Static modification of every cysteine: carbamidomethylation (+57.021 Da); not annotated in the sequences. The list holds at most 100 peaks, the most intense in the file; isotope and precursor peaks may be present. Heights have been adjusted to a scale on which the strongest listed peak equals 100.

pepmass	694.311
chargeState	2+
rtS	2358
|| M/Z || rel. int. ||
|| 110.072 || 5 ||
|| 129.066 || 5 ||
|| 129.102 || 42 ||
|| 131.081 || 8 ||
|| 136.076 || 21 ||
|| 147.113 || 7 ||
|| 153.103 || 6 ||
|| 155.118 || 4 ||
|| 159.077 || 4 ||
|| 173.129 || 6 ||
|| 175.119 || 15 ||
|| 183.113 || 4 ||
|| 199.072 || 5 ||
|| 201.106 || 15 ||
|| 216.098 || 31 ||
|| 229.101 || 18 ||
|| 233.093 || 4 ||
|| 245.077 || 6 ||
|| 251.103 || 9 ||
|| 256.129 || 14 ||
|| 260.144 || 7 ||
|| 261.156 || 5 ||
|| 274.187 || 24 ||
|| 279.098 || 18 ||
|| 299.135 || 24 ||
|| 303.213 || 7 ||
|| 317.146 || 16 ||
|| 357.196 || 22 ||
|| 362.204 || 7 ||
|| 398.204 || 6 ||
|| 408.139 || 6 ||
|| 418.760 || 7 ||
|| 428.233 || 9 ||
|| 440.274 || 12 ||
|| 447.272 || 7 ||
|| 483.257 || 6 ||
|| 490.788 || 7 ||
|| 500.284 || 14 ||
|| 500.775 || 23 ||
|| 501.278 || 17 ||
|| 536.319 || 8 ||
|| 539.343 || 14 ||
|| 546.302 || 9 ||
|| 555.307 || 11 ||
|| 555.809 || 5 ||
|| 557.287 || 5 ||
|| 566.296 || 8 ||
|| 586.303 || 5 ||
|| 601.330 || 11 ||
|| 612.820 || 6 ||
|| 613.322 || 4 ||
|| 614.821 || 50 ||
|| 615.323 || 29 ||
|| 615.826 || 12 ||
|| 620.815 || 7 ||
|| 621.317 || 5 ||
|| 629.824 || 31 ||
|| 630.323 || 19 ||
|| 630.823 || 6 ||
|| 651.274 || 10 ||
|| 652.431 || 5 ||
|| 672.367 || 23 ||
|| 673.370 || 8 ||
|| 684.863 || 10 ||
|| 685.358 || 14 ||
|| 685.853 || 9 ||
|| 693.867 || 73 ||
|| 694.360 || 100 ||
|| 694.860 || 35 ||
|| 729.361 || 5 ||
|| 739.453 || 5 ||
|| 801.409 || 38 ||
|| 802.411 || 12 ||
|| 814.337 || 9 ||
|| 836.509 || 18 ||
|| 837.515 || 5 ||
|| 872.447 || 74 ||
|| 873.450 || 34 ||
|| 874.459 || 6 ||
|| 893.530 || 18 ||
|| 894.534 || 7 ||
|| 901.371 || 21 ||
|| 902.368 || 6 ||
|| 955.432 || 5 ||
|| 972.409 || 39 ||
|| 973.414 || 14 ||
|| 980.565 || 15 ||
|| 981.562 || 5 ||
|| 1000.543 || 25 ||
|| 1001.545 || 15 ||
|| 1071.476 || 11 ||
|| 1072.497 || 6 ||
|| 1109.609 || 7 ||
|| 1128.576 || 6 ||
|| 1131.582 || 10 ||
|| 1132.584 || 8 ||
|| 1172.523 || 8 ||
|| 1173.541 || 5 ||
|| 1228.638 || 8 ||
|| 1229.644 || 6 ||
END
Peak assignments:
ion	m/z
y1+	147.113
y2+	261.156
y3+	362.204
y5+	651.274
y6+	814.337
y7+	901.371
y8+	972.409
y9+	1071.476
y10+	1172.523
b2+	216.098
b3+	317.146
y1-H2O+	129.102
b2-NH3+	199.072
b3-H2O+	299.135
b4-H2O+	398.204
immonium Y	136.076
y7+ M+1	902.368
y8+ M+1	973.414
Leading candidate: TNTVASYCETNK
Certainty: confident, 99%
Modified residues: only the fixed ones
Elemental formula: C56H90N16O23S
Calculated mass: 1386.6085 Da
Explained intensity: 19%
Cleavages seen: 9 of 11
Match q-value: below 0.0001
Protein match: Translation initiation factor eIF2B subunit gamma (DPMN_048616, A0A9D4D9W9)
Position in protein: 267-278
Observed mass: 1386.607 Da
Residues whose order the peaks leave open: T1-N2, C8-E9

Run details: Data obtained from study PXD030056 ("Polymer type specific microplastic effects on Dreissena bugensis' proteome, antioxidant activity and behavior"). The sample originates from Dreissena rostriformis bugensis. Sample details: material: digestive gland. The peptides come from proteins digested with trypsin. Instrument | Q Exactive HF-X.